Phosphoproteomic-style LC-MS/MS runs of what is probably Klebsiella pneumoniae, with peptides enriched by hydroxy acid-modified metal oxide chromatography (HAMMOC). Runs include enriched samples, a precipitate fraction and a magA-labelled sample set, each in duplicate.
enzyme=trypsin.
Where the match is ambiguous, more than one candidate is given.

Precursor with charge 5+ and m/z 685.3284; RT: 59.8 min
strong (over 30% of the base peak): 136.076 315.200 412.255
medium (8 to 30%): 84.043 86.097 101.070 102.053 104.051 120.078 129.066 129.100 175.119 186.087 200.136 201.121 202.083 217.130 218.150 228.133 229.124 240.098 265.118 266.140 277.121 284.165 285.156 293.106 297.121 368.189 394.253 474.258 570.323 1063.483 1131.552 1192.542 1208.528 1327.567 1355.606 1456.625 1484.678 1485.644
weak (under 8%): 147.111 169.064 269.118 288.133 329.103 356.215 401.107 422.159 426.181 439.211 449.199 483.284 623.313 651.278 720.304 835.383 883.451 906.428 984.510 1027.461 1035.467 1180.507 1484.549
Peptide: YEEEVDRESAFEMLQQGVQVATGQQSAPPAK (0.90)
Mods: none
Explained intensity: 59%
Cleavages seen: 12 of 30
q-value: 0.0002
Stretches of unproven order: Y1-E2, E4-A10, E12-A21, G23-Q25
Assigned peaks:
ion	m/z
y4	412.255
y3	315.200
imm. Y	136.076
imm. L/I	86.097
imm. F	120.078
imm. E-H2O	84.043
a2	265.118
internal-QGV	285.156
y1-H2O	129.100
internal-QG	186.087
y2	218.150
y6	570.323
b10	1208.528
imm. Q	101.070
b11	1355.606
y2-H2O	200.136
imm. M	104.051
internal-VQ	228.133
a11	1327.567
imm. E	102.053
y2-NH3	201.121
b2	293.106
internal-FE	277.121
b3	422.159
y1	147.111
y10	984.510
a10	1180.507
y5	483.284
y9	883.451